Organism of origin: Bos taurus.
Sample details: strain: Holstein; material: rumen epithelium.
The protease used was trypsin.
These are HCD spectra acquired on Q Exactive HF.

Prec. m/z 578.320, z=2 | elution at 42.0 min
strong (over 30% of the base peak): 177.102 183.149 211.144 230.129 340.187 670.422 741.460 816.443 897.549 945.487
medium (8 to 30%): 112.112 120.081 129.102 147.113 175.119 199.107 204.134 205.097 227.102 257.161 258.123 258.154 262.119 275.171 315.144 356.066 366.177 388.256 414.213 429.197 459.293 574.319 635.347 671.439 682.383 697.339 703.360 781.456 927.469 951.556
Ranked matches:
#1 LPEIIQSEAR (prob. 50%)
#2 LEPIIQSEAR (prob. 10%)
Peak assignments, assuming the first: 175.119 [y1], 703.360 [y6], 816.443 [y7], 945.487 [y8], 211.144 [b2], 340.187 [b3], 781.456 [b7], 183.149 [a2]